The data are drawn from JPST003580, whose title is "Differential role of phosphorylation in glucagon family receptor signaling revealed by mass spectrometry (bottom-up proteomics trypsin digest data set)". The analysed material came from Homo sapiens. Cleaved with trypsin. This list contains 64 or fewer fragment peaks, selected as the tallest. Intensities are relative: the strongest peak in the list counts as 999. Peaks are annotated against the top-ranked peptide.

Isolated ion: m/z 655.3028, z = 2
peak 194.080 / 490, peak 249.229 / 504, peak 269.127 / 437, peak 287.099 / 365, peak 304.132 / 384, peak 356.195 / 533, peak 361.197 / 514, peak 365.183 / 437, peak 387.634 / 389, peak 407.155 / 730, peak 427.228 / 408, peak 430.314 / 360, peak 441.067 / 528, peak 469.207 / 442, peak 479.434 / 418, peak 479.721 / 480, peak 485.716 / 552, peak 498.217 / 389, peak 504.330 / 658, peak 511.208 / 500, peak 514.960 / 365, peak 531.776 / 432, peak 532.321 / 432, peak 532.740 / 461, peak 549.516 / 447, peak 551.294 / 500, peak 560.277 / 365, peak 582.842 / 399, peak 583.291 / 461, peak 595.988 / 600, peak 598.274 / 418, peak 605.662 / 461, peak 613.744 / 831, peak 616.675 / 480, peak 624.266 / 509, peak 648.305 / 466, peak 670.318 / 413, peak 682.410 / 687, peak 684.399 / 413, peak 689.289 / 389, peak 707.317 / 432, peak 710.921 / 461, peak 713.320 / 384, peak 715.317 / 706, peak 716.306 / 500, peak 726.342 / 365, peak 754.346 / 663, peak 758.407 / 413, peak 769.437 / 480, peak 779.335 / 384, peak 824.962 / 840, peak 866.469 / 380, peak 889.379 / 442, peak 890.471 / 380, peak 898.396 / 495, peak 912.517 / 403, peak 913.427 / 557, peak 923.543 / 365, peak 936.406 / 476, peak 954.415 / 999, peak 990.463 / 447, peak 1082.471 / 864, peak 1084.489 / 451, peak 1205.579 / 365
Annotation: 954.415 is y6 | 1082.471 is y7 | 598.274 is y8^2 | 356.195 is b3 | 670.318 is b5 | 936.406 is y6-18 | 532.740 is y7-18^2
Proposed peptide: NLQQE[+57.0215]FWC[+57.0215]K - 35% or NLQEAEEWYK - 10% or anything else - 55%
Observed mass: 1308.591 Da